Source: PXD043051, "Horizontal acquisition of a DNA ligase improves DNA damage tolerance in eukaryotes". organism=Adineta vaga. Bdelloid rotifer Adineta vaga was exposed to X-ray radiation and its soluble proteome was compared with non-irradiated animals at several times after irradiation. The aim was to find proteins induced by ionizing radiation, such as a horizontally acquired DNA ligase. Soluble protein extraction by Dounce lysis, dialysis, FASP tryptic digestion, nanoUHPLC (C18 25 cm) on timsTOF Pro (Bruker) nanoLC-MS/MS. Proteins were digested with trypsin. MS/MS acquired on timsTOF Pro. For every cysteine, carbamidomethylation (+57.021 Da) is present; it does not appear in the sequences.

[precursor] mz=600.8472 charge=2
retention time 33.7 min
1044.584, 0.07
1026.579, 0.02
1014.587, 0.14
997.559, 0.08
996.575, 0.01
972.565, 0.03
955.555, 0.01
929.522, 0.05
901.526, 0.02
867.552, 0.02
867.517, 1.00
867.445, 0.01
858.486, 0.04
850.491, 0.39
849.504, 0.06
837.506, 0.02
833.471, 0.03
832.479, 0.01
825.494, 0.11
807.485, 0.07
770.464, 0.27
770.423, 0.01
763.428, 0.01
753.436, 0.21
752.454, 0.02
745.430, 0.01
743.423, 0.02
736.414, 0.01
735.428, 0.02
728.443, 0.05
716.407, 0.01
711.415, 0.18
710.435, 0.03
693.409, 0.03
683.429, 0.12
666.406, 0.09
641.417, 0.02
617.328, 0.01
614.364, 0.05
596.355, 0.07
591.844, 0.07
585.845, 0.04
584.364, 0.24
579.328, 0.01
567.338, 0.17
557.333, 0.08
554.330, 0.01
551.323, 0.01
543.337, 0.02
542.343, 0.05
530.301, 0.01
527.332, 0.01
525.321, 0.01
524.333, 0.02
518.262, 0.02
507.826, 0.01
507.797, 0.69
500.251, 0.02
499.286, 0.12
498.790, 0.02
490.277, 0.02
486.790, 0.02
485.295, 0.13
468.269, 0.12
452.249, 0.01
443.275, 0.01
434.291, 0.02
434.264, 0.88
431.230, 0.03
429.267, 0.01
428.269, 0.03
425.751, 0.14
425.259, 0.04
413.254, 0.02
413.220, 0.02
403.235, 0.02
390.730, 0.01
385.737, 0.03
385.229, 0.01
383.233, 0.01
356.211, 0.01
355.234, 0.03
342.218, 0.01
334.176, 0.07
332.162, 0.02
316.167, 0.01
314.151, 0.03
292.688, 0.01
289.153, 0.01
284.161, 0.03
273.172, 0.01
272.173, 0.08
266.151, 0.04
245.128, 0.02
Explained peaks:
| m/z | ion |
|---|---|
| 272.173 | y2 +PR |
| 428.269 | y3 +R |
| 485.295 | y4 +G |
| 584.364 | y5 +V |
| 292.688 | y5^2 |
| 683.429 | y6 +V |
| 342.218 | y6^2 |
| 770.464 | y7 +S |
| 385.737 | y7^2 |
| 867.517 | y8 +P |
| 434.264 | y8^2 |
| 1014.587 | y9 +F |
| 507.797 | y9^2 |
| 557.333 | y10^2 +V |
| 334.176 | b3 +SVF |
| 431.230 | b4 +P |
| 518.262 | b5 +S |
| 617.328 | b6 +V |
| 929.522 | b9 +VGR |
| 1026.579 | b10 +P |
| 468.269 | y4-17 |
| 567.338 | y5-17 |
| 666.406 | y6-17 |
| 752.454 | y7-18 |
| 753.436 | y7-17 |
| 849.504 | y8-18 |
| 850.491 | y8-17 |
| 425.259 | y8-18^2 |
| 425.751 | y8-17^2 |
| 996.575 | y9-18 |
| 997.559 | y9-17 |
| 498.790 | y9-18^2 |
| 499.286 | y9-17^2 |
| 316.167 | b3-18 |
| 413.220 | b4-18 |
| 500.251 | b5-18 |
| 403.235 | a4 |
| 901.526 | a9 |
| 591.844 | parent-18^2 |
| 245.128 | int(FP) |
| 266.151 | int(PSV-18) |
| 284.161 | int(PSV) |
| 314.151 | int(FPS-18) |
| 332.162 | int(FPS) |
| 383.233 | int(PSVV) |
| 596.355 | int(PSVVGR) |
Candidate sequences:
#1 SVFPSVVGRPR: high, 99%
Elemental formula: C54H89N17O14 | Calculated mass: 1199.6775 Da | Precursor error: +2.0 ppm | Intensity explained: 82% | Bond coverage: 10 of 10 | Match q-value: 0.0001 | Order not shown by the fragments: none